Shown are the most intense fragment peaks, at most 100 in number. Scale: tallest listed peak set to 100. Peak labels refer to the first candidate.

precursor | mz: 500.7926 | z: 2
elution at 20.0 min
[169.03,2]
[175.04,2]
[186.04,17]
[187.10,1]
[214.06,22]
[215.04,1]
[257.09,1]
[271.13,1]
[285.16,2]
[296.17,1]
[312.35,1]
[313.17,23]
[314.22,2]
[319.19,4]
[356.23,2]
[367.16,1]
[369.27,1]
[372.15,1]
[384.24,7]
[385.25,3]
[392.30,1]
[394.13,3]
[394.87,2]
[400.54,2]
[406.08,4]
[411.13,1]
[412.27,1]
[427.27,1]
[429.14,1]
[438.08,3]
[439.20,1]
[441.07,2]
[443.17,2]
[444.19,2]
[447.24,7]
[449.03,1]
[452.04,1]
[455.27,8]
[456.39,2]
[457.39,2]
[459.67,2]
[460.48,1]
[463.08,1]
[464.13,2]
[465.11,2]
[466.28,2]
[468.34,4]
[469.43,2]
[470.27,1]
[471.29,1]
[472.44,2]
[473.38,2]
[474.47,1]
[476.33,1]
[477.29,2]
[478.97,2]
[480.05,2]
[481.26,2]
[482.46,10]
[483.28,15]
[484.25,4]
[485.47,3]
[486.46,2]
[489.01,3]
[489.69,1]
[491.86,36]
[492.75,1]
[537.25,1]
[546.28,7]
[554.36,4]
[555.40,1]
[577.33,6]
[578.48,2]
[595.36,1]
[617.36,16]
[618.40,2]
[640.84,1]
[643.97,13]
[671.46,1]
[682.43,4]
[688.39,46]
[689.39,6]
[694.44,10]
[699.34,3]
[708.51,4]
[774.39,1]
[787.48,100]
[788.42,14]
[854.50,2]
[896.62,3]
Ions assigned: 186.04: a2, 214.06: b2, 285.16: a3, 313.17: b3, 319.19: y3, 384.24: b4, 385.25: b4+i, 447.24: y4, 455.27: b5, 456.39: b5+i, 491.86: precursor-18(2+), 546.28: y5, 554.36: b6, 555.40: b6+i, 617.36: y6, 618.40: y6+i, 682.43: b7, 688.39: y7, 689.39: y7+i, 787.48: y8, 788.42: y8+i, 854.50: b9
Assignment: NVVAAVQTAK, very strong, 99%
Elemental formula: C43H77N13O14
Calculated mass: 999.5713 Da
Backbone bonds with an ion: 7 of 9
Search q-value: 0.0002
Order not fixed by the main ion series: N1-V2, T8-A9

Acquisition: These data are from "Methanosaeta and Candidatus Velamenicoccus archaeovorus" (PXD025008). Protease used: trypsin. The peptide ions were fragmented by CID; the mass spectrometer was LTQ Orbitrap Velos. MS2 resolution: low (0.5 m/z tolerance).